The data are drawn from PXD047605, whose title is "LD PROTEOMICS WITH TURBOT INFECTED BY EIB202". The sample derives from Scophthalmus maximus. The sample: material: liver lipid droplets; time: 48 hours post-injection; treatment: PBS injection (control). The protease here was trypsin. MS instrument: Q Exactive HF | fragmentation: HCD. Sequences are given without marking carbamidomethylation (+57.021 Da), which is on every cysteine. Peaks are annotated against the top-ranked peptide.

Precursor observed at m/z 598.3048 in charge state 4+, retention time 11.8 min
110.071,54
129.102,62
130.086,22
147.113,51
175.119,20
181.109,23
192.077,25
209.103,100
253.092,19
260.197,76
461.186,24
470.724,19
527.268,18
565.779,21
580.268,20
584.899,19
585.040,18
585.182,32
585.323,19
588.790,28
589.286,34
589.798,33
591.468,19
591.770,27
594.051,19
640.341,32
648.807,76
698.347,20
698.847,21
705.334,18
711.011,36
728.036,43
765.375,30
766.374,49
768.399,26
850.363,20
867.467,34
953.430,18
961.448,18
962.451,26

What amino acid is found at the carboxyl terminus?
Residue: lysine (K).

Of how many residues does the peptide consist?
It has 20 residues.

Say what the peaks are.
mz,ion
147.11,y1
260.20,y2
640.34,y5
768.40,y6
867.47,y7
728.04,y18³⁺
209.10,b2
461.19,b4
470.72,b8²⁺
527.27,b9²⁺
648.81,b11²⁺
698.35,b12²⁺
711.01,b18³⁺
129.10,y1-H2O
130.09,y1-NH3
181.11,a2
594.05,parent-NH3⁴⁺
253.09,int HD
110.07,imm H
698.85,b12²⁺ isotope

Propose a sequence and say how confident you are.
  AHHDIHTQLQDVQVQHQDLK: 99%

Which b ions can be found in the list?
b2, b4, b8, b9, b11, b12 and b18.